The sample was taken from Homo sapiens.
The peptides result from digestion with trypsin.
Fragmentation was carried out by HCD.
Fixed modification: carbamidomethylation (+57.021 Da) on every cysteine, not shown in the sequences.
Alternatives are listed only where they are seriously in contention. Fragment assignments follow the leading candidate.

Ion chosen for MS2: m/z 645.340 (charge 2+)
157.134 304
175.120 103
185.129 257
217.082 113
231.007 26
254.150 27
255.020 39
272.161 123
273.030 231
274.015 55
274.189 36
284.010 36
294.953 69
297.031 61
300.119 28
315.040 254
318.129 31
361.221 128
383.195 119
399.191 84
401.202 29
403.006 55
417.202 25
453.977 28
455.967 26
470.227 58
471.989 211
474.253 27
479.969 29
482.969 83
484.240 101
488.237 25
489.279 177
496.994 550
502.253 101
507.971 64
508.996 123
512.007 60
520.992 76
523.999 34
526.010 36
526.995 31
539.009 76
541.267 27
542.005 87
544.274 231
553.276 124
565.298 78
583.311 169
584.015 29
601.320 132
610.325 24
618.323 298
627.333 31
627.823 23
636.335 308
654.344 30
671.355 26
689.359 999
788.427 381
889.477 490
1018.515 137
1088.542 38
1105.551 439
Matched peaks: 175.12 y(1) +R; 274.19 y(2) +V; 361.22 y(3) +S; 489.28 y(4) +Q; 618.32 y(5) +E; 689.36 y(6) +A; 788.43 y(7) +V; 889.48 y(8) +T; 1018.52 y(9) +E; 1105.55 y(10) +S; 553.28 y(10)++; 185.13 b(2) +AL; 272.16 b(3) +S; 401.20 b(4) +E; 502.25 b(5) +T; 601.32 b(6) +V; 671.36 y(6)-H2O; 544.27 y(10)-H2O++; 254.15 b(3)-H2O; 383.20 b(4)-H2O; 484.24 b(5)-H2O; 583.31 b(6)-H2O; 654.34 b(7)-H2O; 157.13 a(2); 474.25 a(5); 636.34 p-H2O++; 217.08 internal-SE; 300.12 internal-SET-H2O; 318.13 internal-SET; 417.20 internal-SETV
Hits:
  ALSETVAEQSVR, high
Elemental formula: C53H92N16O21
Theoretical neutral mass: 1288.6623 Da
Intensity explained: 67%
Protein's organism: Homo sapiens
Order not fixed by the main ion series: A1-L2